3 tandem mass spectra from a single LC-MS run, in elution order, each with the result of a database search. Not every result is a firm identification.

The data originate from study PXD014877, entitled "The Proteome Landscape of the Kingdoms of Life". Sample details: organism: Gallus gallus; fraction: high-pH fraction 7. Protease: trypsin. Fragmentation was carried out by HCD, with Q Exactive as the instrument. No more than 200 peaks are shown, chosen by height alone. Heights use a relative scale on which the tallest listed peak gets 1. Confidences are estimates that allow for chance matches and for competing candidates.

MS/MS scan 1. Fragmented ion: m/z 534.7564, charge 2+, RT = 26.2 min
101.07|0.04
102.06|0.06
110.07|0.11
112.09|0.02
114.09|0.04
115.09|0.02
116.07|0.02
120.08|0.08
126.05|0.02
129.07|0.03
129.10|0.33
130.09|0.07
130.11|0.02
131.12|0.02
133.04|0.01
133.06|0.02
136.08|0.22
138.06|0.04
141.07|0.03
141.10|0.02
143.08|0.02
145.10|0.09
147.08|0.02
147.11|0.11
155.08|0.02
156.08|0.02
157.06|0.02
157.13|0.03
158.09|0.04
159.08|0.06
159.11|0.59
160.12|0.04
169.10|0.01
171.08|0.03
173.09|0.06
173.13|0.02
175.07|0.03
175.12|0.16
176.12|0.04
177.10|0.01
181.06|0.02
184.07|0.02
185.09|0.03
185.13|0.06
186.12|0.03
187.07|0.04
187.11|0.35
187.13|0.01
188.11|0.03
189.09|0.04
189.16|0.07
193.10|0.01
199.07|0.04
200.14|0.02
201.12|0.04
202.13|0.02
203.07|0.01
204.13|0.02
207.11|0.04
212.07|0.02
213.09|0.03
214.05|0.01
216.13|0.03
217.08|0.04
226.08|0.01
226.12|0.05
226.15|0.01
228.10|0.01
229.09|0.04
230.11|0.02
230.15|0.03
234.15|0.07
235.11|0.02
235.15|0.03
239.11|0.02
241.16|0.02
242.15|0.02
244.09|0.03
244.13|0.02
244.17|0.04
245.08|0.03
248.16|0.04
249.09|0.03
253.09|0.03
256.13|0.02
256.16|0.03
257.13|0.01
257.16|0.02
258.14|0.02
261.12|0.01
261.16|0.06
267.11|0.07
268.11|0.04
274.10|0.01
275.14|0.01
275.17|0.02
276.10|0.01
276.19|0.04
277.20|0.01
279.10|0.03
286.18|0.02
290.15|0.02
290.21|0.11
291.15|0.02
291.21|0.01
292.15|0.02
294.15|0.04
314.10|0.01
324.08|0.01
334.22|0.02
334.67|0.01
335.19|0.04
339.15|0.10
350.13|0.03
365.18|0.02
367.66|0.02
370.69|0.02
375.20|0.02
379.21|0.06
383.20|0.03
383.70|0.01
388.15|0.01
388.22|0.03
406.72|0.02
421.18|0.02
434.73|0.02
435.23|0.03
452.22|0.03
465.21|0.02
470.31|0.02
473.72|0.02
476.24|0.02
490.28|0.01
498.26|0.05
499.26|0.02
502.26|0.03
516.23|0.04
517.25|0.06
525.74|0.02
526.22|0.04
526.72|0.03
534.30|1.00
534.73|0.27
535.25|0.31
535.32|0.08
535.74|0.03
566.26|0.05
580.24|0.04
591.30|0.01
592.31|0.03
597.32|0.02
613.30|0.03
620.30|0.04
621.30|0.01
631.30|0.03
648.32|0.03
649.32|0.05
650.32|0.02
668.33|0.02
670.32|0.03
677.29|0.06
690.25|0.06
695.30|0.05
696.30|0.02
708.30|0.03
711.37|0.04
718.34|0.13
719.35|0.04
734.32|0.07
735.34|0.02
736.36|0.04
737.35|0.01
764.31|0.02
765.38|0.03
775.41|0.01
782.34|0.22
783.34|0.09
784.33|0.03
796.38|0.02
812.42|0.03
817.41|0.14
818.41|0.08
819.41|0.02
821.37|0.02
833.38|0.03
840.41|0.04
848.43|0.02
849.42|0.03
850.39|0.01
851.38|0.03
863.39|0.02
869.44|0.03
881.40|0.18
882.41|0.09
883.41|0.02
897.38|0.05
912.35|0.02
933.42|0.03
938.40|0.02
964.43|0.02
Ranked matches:
  SVVSENSAM(+15.99)K via the M+1 peak: 99%
Formula: C42H74N12O18S; Theoretical neutral mass: 1066.4965 Da; Matched intensity: 32%; Cleavages seen: 8 of 9; Protein match: Golgin A2 (GOLGA2, A0A8V1AJE2); Taxon: Gallus gallus
Peak labels:
ion	m/z
immonium E	102.06
y1-H2O	129.10
y1-NH3	130.09
y1-H2O iso1	130.11
y1	147.11
a2	159.11
a2 iso1	160.12
b2-H2O	169.10
b2	187.11
b2 iso1	188.11
y2-CH4SO	230.15
b3	286.18
y2	294.15
y6-H2O²⁺	339.15
y3	365.18
y4-CH4SO	388.22
y4	452.22
b5	502.26
parent-NH3²⁺	525.74
y5	566.26
y6-CH4SO	631.30
y6-H2O	677.29
y6	695.30
y6 iso1	696.30
y7-CH4SO	718.34
y7-CH4SO iso1	719.35
y7	782.34
y7 iso1	783.34
y8-CH4SO	817.41
y8-CH4SO iso1	818.41
y8-CH4SO iso2	819.41
y8-H2O	863.39
y8	881.40
y8 iso1	882.41
y8 iso2	883.41

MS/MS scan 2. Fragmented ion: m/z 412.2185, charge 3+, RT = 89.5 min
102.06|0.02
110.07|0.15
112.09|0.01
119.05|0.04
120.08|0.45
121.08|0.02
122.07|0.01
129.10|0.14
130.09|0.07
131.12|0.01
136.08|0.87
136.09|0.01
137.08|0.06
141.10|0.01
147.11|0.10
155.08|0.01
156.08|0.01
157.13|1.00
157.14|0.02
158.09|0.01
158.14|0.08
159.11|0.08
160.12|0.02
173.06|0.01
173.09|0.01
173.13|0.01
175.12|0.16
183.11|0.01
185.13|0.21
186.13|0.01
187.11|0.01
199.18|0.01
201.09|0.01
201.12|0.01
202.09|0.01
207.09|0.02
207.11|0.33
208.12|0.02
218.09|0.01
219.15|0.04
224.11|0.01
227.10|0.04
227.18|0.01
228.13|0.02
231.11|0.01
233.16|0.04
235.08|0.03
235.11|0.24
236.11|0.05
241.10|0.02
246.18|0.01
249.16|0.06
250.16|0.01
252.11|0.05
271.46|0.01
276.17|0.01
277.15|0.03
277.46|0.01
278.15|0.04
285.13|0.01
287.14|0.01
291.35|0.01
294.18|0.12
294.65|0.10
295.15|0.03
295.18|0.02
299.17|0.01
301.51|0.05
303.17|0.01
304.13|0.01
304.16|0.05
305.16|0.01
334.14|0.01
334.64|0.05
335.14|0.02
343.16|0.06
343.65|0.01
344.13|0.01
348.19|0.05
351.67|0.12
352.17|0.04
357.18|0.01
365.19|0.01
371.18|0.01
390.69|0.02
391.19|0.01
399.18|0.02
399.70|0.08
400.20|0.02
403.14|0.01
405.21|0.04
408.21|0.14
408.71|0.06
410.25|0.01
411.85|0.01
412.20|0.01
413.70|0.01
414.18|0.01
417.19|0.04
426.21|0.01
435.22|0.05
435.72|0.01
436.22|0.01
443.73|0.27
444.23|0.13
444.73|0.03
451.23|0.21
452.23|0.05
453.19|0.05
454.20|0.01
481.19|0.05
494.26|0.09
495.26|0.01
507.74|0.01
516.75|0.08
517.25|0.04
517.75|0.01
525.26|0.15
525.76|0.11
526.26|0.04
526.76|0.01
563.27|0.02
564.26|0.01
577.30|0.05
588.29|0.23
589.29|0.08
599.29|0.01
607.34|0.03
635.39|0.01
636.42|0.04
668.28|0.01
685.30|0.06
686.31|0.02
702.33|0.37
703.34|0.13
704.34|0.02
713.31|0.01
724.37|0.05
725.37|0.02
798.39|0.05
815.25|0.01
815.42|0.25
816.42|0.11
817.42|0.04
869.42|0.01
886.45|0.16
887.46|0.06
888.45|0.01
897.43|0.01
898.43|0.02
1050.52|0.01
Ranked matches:
  ALYALNHFER via the M+1 peak: 99%
Formula: C57H84N16O15; Theoretical neutral mass: 1232.6302 Da; Matched intensity: 79%; Cleavages seen: 8 of 9
Peak labels:
ion	m/z
immonium E	102.06
immonium H	110.07
immonium R-NH3	112.09
immonium F	120.08
immonium F iso1	121.08
immonium Y	136.08
immonium Y iso1	137.08
a2	157.13
y1-NH3	158.09
a2 iso1	158.14
y1	175.12
b2	185.13
b2 iso1	186.13
internal-YA-CO	207.11
internal-YA-CO iso1	208.12
internal-NH-CO	224.11
internal-LN	228.13
internal-YA	235.11
internal-YA iso1	236.11
internal-LY-CO	249.16
internal-LY-CO iso1	250.16
internal-NH	252.11
internal-LY	277.15
internal-HF	285.13
y2-NH3	287.14
y4²⁺	294.65
y4²⁺ iso1	295.15
internal-ALN	299.17
y2	304.16
y2 iso1	305.16
y5-NH3²⁺	343.16
b3	348.19
y5²⁺	351.67
y5²⁺ iso1	352.17
internal-LNH	365.19
internal-NHF	399.18
y6-NH3²⁺	399.70
y6²⁺	408.21
y6²⁺ iso1	408.71
y7-NH3²⁺	435.22
y7-NH3²⁺ iso1	435.72
y7-NH3²⁺ iso2	436.22
y7²⁺	443.73
y7²⁺ iso1	444.23
y7²⁺ iso2	444.73
y3	451.23
y3 iso1	452.23
y8-NH3²⁺	516.75
y8-NH3²⁺ iso1	517.25
y8²⁺	525.26
y8²⁺ iso1	525.76
y8²⁺ iso2	526.26
y8²⁺ iso3	526.76
y4	588.29
y4 iso1	589.29
y5-NH3	685.30
y5-NH3 iso1	686.31
y5	702.33
y5 iso1	703.34
y5 iso2	704.34
y6-NH3	798.39
y6	815.42
y6 iso1	816.42
y6 iso2	817.42
y7	886.45
y7 iso1	887.46
y7 iso2	888.45

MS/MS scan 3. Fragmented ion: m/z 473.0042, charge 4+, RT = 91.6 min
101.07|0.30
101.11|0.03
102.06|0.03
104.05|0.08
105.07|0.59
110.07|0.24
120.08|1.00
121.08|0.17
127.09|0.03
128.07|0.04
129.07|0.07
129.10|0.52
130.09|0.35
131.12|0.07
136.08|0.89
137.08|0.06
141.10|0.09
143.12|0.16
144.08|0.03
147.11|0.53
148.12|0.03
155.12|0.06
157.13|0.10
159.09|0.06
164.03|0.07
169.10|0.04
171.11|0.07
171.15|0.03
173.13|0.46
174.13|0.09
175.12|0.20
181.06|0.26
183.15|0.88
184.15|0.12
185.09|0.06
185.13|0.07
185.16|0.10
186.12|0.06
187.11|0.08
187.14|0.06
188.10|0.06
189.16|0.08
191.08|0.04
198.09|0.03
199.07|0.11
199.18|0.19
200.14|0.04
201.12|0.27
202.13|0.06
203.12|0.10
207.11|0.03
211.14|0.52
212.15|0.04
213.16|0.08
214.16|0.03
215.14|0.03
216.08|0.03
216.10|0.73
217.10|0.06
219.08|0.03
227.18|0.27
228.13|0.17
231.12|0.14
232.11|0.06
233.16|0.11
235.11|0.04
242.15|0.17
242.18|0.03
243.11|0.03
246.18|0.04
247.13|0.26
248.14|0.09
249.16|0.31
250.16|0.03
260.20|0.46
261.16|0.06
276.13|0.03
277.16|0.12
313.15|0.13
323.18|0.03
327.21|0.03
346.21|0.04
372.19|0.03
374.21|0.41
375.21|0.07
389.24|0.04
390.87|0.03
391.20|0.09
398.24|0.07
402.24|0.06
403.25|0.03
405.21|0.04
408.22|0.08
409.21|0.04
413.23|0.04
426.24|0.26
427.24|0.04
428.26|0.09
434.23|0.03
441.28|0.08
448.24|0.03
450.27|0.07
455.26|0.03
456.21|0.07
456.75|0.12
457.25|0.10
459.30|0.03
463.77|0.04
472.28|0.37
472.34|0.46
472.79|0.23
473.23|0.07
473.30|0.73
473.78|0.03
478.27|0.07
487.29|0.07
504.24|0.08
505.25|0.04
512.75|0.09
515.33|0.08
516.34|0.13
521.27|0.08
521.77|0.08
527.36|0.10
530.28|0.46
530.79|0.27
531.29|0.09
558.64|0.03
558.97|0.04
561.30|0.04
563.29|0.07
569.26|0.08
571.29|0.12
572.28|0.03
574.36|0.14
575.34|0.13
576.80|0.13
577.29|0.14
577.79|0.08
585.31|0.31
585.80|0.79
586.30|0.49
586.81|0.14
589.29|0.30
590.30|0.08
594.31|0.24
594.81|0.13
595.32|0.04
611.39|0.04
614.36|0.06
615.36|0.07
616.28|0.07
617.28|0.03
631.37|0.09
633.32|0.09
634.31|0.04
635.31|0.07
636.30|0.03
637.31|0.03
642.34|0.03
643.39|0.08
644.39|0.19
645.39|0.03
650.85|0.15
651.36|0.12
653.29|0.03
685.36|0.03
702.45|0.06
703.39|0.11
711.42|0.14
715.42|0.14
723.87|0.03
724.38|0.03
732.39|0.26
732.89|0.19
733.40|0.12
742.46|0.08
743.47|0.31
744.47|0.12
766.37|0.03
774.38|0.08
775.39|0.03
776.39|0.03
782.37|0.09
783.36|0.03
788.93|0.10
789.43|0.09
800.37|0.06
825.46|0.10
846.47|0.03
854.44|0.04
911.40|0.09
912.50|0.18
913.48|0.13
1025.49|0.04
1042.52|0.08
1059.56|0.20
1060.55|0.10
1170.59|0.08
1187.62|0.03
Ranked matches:
  SQPIYIQFSNHK(+57.02)ELK: 65%
  SQPIYIQFSNHKE(+57.02)LK: 5%
The fragments leave the site open.
Peak labels, assuming the first:
ion	m/z
immonium Q	101.07
immonium K	101.11
immonium E	102.06
immonium H	110.07
immonium F	120.08
immonium F iso1	121.08
y1-H2O	129.10
y1-NH3	130.09
immonium Y	136.08
immonium Y iso1	137.08
y1	147.11
y1 iso1	148.12
internal-PI-CO	183.15
internal-PI-CO iso1	184.15
a2	188.10
b2-H2O	198.09
b2-NH3	199.07
internal-FS-CO	207.11
internal-PI	211.14
internal-PI iso1	212.15
internal-IQ-CO	214.16
b2	216.10
b2 iso1	217.10
internal-FS	235.11
internal-IQ	242.15
y2-H2O	242.18
internal-QF-CO	248.14
internal-IY-CO	249.16
internal-IY-CO iso1	250.16
y2	260.20
internal-QF	276.13
internal-IY	277.16
b3	313.15
internal-HK(+57.02)	323.18
internal-PIY	374.21
internal-PIY iso1	375.21
y3	389.24
a4	398.24
internal-YIQ	405.21
b4-H2O	408.22
b4-NH3	409.21
y6²⁺	413.23
b4	426.24
b4 iso1	427.24
y7-NH3²⁺	448.24
y7²⁺	456.75
internal-PIYI	487.29
y8-H2O²⁺	521.27
y8-NH3²⁺	521.77
y8²⁺	530.28
y8²⁺ iso1	530.79
y8²⁺ iso2	531.29
y13³⁺	558.64
y13³⁺ iso1	558.97
a5	561.30
b5-H2O	571.29
b5-NH3	572.28
y4	574.36
y9-H2O²⁺	585.31
y9-NH3²⁺	585.80
y9-NH3²⁺ iso1	586.30
b5	589.29
b5 iso1	590.30
y9²⁺	594.31
y9²⁺ iso1	594.81
y9²⁺ iso2	595.32
y10-NH3²⁺	642.34
y10²⁺	650.85
y10²⁺ iso1	651.36
b6-NH3	685.36
y5	711.42
y11-NH3²⁺	723.87
y11-NH3²⁺ iso1	724.38
y11²⁺	732.39
y11²⁺ iso1	732.89
y11²⁺ iso2	733.40
y12²⁺	788.93
y12²⁺ iso1	789.43
y6	825.46
y7	912.50
y8-NH3	1042.52
y8	1059.56
y9-NH3	1170.59
y9	1187.62